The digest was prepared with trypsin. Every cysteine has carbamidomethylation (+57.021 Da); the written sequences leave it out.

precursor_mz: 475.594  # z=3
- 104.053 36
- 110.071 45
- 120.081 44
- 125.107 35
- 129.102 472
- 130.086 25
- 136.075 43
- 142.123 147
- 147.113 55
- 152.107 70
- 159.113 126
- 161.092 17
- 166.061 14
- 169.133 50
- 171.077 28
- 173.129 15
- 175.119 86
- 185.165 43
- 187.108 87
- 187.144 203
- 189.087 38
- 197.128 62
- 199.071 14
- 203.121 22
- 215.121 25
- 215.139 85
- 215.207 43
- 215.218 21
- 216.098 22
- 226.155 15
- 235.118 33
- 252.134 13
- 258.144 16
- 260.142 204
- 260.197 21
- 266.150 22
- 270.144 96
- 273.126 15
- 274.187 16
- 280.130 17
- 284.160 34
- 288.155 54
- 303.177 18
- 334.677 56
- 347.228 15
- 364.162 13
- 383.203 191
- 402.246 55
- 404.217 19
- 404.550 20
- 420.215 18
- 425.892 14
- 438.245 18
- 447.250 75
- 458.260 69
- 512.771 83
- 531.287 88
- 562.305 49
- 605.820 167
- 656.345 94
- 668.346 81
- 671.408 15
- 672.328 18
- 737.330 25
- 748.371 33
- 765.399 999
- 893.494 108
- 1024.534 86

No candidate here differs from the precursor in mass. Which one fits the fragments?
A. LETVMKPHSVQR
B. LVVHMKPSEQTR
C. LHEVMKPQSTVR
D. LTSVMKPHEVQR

Answer: D (LTSVMKPHEVQR).

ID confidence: 0.99
Fragment ions:
175.119	y(1)
303.177	y(2)
402.246	y(3)
531.287	y(4)
266.150	y(4)++
668.346	y(5)
334.677	y(5)++
765.399	y(6)
383.203	y(6)++
893.494	y(7)
447.250	y(7)++
1024.534	y(8)
512.771	y(8)++
562.305	y(9)++
605.820	y(10)++
404.217	y(10)+++
656.345	y(11)++
215.139	b(2)
748.371	y(6)-NH3
438.245	y(7)-H2O++
197.128	b(2)-H2O
284.160	b(3)-H2O
187.144	a(2)
159.113	int(SV-CO)
161.092	int(TS-CO)
171.077	int(TS-H2O)
187.108	int(SV)
189.087	int(TS)
226.155	int(KP)
235.118	int(PH)
260.142	int(MK)
270.144	int(TSV-H2O)
288.155	int(TSV)
364.162	int(PHE)
104.053	immonium M
110.071	immonium H
404.550	y(10)+++ isotope